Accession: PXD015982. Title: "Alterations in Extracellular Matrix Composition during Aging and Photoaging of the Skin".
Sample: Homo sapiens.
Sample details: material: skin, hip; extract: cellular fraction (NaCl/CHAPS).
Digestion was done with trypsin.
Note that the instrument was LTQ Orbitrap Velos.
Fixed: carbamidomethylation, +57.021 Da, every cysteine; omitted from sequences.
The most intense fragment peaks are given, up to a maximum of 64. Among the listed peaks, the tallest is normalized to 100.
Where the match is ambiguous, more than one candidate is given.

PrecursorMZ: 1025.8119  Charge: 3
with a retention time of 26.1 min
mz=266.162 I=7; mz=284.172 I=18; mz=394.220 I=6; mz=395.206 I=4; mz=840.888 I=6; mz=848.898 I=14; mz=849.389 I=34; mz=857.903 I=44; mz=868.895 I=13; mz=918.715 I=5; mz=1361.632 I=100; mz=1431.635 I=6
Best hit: FYEYMLKGEISSHELNNVQDNEM(+15.99)LR
Confidence in the match: 45%
Other contenders: FYEYM(+15.99)LKGEISSHELNNVQDNEMLR (prob. 15%); anything else (prob. 40%)
Ion assignments under the best match:
1361.632	b11
857.903	b14++
1431.635	b12-NH3
848.898	b14-H2O++
849.389	b14-NH3++